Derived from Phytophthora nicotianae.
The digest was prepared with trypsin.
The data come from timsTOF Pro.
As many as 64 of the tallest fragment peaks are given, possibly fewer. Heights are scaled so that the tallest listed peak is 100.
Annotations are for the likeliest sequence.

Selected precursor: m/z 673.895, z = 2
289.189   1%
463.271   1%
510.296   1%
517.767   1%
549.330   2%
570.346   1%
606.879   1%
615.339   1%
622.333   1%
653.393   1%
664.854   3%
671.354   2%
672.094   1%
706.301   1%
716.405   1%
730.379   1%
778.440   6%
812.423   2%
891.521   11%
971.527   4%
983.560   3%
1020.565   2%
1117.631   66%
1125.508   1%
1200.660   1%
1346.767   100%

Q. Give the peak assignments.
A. 289.19 [y3] | 778.44 [y8] | 891.52 [y9] | 1020.57 [y10] | 1117.63 [y11] | 1200.66 [b12] | 1346.77 [precursor]

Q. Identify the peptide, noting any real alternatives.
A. TKPELGLYGVAAK - near certain, 99%

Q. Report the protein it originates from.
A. glutamate--tRNA ligase (AM587_10015602, A0A0W8CDI3), residues 214 to 226 (not unique: other genes encoding it, 3).